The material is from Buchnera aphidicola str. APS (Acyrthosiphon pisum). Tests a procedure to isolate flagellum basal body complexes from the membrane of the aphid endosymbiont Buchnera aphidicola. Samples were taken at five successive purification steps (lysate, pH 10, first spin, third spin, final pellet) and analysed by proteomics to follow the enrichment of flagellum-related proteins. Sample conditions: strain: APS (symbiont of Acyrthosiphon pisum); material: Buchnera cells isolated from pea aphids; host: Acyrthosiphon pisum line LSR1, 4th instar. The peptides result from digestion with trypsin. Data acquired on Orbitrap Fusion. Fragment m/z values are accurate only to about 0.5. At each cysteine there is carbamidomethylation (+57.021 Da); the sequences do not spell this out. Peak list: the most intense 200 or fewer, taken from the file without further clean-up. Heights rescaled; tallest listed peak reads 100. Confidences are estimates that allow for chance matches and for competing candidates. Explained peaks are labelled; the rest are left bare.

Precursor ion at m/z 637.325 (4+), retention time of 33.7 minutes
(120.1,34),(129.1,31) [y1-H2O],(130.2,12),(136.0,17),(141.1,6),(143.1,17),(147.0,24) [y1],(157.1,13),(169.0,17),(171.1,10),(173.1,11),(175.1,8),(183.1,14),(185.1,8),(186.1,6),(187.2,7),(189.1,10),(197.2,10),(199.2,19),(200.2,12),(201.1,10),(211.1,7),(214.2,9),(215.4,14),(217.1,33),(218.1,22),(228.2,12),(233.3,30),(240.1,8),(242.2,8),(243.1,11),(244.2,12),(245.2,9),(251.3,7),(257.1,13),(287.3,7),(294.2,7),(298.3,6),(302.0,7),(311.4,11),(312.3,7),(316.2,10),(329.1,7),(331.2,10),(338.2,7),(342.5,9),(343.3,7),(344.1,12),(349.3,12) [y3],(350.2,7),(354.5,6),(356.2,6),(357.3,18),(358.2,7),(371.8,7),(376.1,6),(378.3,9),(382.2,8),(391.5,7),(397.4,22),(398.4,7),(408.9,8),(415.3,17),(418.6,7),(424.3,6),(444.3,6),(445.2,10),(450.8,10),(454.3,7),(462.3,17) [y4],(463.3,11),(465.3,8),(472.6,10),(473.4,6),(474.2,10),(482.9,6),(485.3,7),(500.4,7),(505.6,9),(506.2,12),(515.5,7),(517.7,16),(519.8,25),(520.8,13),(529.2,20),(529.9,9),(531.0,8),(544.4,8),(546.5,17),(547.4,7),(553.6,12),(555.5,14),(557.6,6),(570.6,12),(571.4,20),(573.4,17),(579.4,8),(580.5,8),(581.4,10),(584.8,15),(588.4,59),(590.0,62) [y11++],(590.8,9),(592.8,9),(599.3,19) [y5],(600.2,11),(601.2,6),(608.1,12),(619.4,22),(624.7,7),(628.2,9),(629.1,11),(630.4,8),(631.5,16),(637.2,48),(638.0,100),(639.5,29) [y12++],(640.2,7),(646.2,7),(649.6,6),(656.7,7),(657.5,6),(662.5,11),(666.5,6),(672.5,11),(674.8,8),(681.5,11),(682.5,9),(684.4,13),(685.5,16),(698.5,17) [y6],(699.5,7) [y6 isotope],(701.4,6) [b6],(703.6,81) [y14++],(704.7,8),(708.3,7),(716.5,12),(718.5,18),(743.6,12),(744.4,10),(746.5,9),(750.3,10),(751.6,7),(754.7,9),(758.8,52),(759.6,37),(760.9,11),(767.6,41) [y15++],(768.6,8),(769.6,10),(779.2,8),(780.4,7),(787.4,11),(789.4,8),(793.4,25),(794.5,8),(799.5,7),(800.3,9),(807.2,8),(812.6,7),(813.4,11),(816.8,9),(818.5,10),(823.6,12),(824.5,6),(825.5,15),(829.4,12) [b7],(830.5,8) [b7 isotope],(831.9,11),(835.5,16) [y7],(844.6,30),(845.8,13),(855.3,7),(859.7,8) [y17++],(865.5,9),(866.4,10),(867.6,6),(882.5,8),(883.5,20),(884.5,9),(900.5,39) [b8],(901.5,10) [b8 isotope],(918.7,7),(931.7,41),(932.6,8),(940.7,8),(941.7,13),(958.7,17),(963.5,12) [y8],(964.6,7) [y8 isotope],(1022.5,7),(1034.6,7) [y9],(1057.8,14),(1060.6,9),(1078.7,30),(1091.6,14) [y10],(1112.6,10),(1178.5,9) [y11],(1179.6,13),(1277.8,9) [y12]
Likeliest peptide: LSENQEQAIQGAVSGAQHVHLMAK
Est. probability: 99%
Mods: none; Calculated mass: 2545.2707 Da; Share of listed intensity explained: 19%; Bond coverage: 16 of 23; From protein: Fructose-bisphosphate aldolase class 2 (fbaA, P57526); Location: 75-98